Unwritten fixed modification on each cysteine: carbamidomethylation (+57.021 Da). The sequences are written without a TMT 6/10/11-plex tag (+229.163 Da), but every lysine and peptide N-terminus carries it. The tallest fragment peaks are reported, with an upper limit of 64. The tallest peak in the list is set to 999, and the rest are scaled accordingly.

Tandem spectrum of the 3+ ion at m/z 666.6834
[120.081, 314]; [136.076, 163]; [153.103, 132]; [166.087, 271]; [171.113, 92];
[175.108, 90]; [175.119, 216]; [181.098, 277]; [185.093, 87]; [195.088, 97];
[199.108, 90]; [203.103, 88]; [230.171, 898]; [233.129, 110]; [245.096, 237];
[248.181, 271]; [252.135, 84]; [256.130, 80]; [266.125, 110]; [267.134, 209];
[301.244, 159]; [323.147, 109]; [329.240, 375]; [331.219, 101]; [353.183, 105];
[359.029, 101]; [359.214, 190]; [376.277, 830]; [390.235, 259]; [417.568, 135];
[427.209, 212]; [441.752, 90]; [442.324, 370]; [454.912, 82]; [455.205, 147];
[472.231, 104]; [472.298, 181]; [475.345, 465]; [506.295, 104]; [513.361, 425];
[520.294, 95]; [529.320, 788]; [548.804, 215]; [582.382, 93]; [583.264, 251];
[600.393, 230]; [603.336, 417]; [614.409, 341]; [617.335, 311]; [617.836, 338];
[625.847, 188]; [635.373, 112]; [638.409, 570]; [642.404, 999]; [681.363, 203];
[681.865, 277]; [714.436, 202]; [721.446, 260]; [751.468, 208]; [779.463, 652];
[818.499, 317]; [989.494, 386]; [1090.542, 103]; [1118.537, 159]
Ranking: {"ELGIHPYGHQPTATTF": "99%"}
Molecular formula: C89[13C]4H137N22[15N]O26
Monoisotopic mass: 1997.0210 Da
Share of listed intensity explained: 46%
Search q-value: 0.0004
Protein: Serine/threonine-protein kinase SIK3 (Sik3, Q6P4S6)
Position in protein: 1196-1211
Protein's organism: Mus musculus
Observed mass: 1997.028 Da
Peptide ends: one end was not made by the enzyme
Stretches of unproven order: P6-Y7, P11-T14
Fragment annotation:
F immonium: 120.081
Y immonium: 136.076
y1: 166.087
whole tag: 230.171
y2: 267.134
GHQ internal: 323.147
a1: 331.219
b1: 359.214
b5²⁺: 390.235
HPYG internal: 455.205
b2: 472.298
b7²⁺: 520.294
b3: 529.320
b8²⁺: 548.804
PYGHQ internal: 583.264
a4: 614.409
b9²⁺: 617.335
b9²⁺ iso1: 617.836
b4: 642.404
b10²⁺: 681.363
b10²⁺ iso1: 681.865
a5: 751.468
b5: 779.463

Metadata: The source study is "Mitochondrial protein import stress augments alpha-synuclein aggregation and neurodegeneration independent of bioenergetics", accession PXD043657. Sample: Mus musculus. Sample details: material: spinal cord, Triton X-100 insoluble fraction; extract: 0.5% Triton X-100 insoluble fraction. The peptides come from proteins digested with trypsin. MS used: Orbitrap Fusion Lumos.